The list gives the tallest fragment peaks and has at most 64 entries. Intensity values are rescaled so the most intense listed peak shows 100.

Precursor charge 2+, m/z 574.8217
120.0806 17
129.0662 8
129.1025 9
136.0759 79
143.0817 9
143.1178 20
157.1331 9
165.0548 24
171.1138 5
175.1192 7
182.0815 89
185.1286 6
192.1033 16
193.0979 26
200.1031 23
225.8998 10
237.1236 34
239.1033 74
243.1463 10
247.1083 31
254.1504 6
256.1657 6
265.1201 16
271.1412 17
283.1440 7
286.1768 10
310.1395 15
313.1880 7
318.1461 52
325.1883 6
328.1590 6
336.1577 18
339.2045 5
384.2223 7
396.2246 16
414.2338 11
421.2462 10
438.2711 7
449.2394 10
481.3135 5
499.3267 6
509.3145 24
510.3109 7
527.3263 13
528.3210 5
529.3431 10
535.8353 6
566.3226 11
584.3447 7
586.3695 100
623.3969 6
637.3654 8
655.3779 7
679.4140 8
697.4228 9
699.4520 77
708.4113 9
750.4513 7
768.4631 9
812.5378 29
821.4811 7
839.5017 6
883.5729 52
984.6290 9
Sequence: AALGTLIGAAAGY
Confidence: very strong, 99%
Modified residues: none; Formula: C52H85N13O16; Calculated monoisotopic mass: 1147.6237 Da; Precursor mass error: +4.5 ppm; Matched intensity: 35%; Backbone bonds with an ion: 9 of 12; Measured neutral mass: 1147.629 Da; Termini: one end was not made by the enzyme; Stretches of unproven order: L6-G8
Annotated peaks:
136.08,immonium Y
143.08,b2
182.08,y1
200.10,int GAA
239.10,y2
256.17,b3
271.14,int GAAA
310.14,y3
313.19,b4
396.22,b5-H2O
414.23,b5
509.31,b6-H2O
679.41,b8-H2O
697.42,b8
750.45,b9-H2O
768.46,b9
839.50,b10

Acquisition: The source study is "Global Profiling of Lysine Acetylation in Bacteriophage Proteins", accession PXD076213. Cleavage enzyme: trypsin. The spectra come from Q Exactive HF, and fragmentation was by HCD.